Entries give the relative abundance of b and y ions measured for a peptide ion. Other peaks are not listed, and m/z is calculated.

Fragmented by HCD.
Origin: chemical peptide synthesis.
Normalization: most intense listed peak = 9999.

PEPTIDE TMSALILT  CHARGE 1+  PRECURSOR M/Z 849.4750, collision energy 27
<peaks>
233.095,800 b2
233.150,600 y2
320.127,900 b3
346.234,200 y3
391.165,3000 b4
459.318,100 y4
504.249,9999 b5
617.333,6498 b6
730.417,1300 b7
</peaks>

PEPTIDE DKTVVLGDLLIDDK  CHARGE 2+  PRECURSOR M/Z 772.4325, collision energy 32
<peaks>
147.113,1100 y1
244.129,5600 b2
262.140,3300 y2
345.177,3401 b3
357.213,1200 b7^2
377.167,3798 y3
444.245,3200 b4
490.251,3000 y4
543.314,1800 b5
603.335,1999 y5
656.398,1700 b6
713.419,300 b7
714.919,700 y13^2
716.419,2500 y6
828.446,700 b8
831.446,1300 y7
888.467,9999 y8
941.530,500 b9
1001.551,9901 y9
1054.614,800 b10
1100.620,9398 y10
1167.698,400 b11
1199.688,4099 y11
1282.725,1500 b12
1300.736,4299 y12
1397.752,100 b13
</peaks>

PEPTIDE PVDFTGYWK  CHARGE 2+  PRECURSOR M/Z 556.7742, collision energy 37
<peaks>
147.113,3100 y1
197.128,3401 b2
312.155,4499 b3
333.192,9999 y2
459.224,500 b4
496.255,1899 y3
553.277,3000 y4
560.271,100 b5
617.293,400 b6
654.325,2700 y5
780.356,100 b7
801.393,2300 y6
916.420,4699 y7
1015.488,2300 y8
</peaks>

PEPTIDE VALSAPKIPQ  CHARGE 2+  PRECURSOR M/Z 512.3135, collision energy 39
<peaks>
147.076,600 y1
171.113,9999 b2
244.129,8700 y2
284.197,900 b3
291.684,500 y5^2
357.213,1400 y3
371.229,400 b4
442.266,200 b5
485.308,200 y4
582.361,1800 y5
653.398,500 y6
667.414,100 b7
740.430,400 y7
780.498,400 b8
853.514,100 y8
</peaks>

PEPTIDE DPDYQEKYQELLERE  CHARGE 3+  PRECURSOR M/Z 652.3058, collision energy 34
<peaks>
148.060,500 y1
213.087,7900 b2
273.648,300 y4^2
304.162,2800 y2
328.114,9999 b3
330.190,200 y5^2
433.204,3701 y3
458.740,100 y7^2
491.177,1200 b4
520.222,100 b8^2
540.272,200 y8^2
546.288,6699 y4
584.251,100 b9^2
604.320,1800 y9^2
619.236,700 b5
648.773,200 b10^2
659.372,5297 y5
668.841,1300 y10^2
732.870,900 y11^2
748.278,800 b6
788.415,4899 y6
814.402,2099 y12^2
871.915,2300 y13^2
876.373,200 b7
916.473,2500 y7
920.442,100 y14^2
1039.437,200 b8
1079.537,2500 y8
1207.632,600 y9
1336.674,200 y10
</peaks>

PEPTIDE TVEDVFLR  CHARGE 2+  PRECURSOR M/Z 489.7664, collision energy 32
<peaks>
175.119,1200 y1
201.123,2800 b2
288.203,500 y2
330.166,100 b3
435.271,1200 y3
445.193,200 b4
534.340,3401 y4
649.367,2500 y5
778.409,9999 y6
877.478,400 y7
</peaks>

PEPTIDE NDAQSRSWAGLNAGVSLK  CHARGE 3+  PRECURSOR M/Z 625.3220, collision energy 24
<peaks>
147.113,500 y1
230.077,4599 b2
260.197,100 y2
301.114,1999 b3
344.703,400 y7^2
347.229,1200 y3
380.173,200 b7^2
401.245,700 y8^2
429.173,600 b4
429.756,500 y9^2
465.274,800 y10^2
473.212,1600 b8^2
503.319,1899 y5
508.731,1600 b9^2
537.242,1500 b10^2
574.356,1899 y6
593.784,1000 b11^2
601.830,200 y12^2
650.805,700 b12^2
672.306,400 b6
679.881,600 y13^2
686.324,900 b13^2
688.399,5698 y7
723.397,4399 y14^2
759.338,700 b7
764.369,200 b15^2
787.426,6401 y15^2
801.483,1000 y8
822.944,9999 y16^2
858.504,5600 y9
880.458,1500 y17^2
929.541,2800 y10
945.417,1000 b8
1016.454,700 b9
1073.476,1200 b10
1186.560,100 b11
1202.653,100 y12
</peaks>

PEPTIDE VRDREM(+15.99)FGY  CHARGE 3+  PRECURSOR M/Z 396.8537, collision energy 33
<peaks>
182.081,7851 y1
239.103,1505 y2
256.177,323 b2
264.156,752 b4^2
328.677,6450 b5^2
371.204,968 b3
402.195,9999 b6^2
475.729,2365 b7^2
504.240,6987 b8^2
527.305,215 b4
656.347,215 b5
</peaks>

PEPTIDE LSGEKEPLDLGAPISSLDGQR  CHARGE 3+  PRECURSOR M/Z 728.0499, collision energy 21
<peaks>
201.123,300 b2
360.199,300 y3
475.226,900 y4
485.248,300 b9^2
486.759,9999 y9^2
522.278,600 y10^2
541.790,500 b10^2
550.788,200 y11^2
570.301,2900 b11^2
588.310,500 y5
605.819,2800 b12^2
607.330,300 y12^2
644.325,300 b6
654.346,500 b13^2
675.342,800 y6
710.888,400 b14^2
754.404,300 b15^2
762.374,1899 y7
854.462,300 b8
875.458,500 y8
969.489,600 b9
972.511,4799 y9
991.513,100 y19^2
1043.548,200 y10
1082.573,300 b10
1100.569,400 y11
1139.594,300 b11
1210.631,3200 b12
</peaks>

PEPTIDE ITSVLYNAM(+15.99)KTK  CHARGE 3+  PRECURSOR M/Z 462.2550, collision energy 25
<peaks>
147.113,200 y1
215.139,2099 b2
248.160,300 y2
354.689,100 y6^2
376.255,200 y3
401.239,300 b4
436.221,700 y7^2
492.763,2700 y8^2
523.291,300 y4
542.297,1500 y9^2
585.813,9999 y10^2
594.328,500 y5
636.337,9999 y11^2
708.371,1400 y6
871.434,2199 y7
984.518,1500 y8
1083.587,100 y9
</peaks>

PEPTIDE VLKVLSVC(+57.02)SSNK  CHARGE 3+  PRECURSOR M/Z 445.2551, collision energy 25
<peaks>
147.113,800 y1
213.160,1300 b2
218.114,100 y4^2
261.156,300 y2
298.129,3000 y5^2
341.255,500 b3
347.663,700 y6^2
348.188,800 y3
391.179,200 y7^2
435.220,4099 y4
440.323,500 b4
553.407,700 b5
561.303,5600 y10^2
595.250,9999 y5
617.845,3501 y11^2
640.439,3300 b6
694.319,1300 y6
739.508,1000 b7
781.351,1200 y7
894.435,1100 y8
993.503,1100 y9
</peaks>

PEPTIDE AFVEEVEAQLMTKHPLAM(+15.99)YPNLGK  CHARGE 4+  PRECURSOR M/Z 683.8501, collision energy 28
<peaks>
147.113,1111 y1
204.134,1111 y2
219.113,9999 b2
317.218,476 y3
318.181,3015 b3
447.224,635 b4
528.314,1111 y5
539.614,159 y14^3
560.297,2697 y10^2
576.266,317 b5
619.995,317 y16^3
628.826,635 y11^2
643.674,476 y17^3
675.335,793 b6
681.341,635 b18^3
686.689,1269 y18^3
691.377,476 y6
692.874,476 y12^2
719.711,1269 y19^3
735.695,635 b19^3
738.874,317 b13^2
743.398,1111 y13^2
762.726,3491 y20^3
805.740,6982 y21^3
806.061,9682 b21^3
808.918,1904 y14^2
838.413,476 y7
838.763,9999 y22^3
865.460,1111 y15^2
887.785,476 y23^3
909.450,952 y8
912.472,317 b16^2
929.489,952 y16^2
965.008,1587 y17^2
1021.508,317 b18^2
1022.534,317 y9
1029.529,1269 y18^2
1079.063,317 y19^2
1119.587,1111 y10
1143.585,952 y20^2
</peaks>

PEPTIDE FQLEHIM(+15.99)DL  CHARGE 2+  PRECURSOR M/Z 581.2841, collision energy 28
<peaks>
132.102,900 y1
247.129,2900 y2
276.134,7402 b2
384.706,300 b6^2
389.218,500 b3
394.164,1300 y3
458.223,600 b7^2
515.737,1700 b8^2
518.261,200 b4
644.307,1899 y5
655.320,1100 b5
768.404,1500 b6
773.350,1700 y6
886.434,9999 y7
915.439,2199 b7
1014.492,1300 y8
1030.466,1300 b8
</peaks>

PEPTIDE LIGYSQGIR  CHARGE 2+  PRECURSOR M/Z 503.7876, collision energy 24
<peaks>
175.119,200 y1
227.175,2400 b2
284.197,400 b3
345.224,200 y3
447.246,600 y8^2
473.283,200 y4
560.315,1100 y5
723.378,500 y6
780.400,9999 y7
893.484,500 y8
</peaks>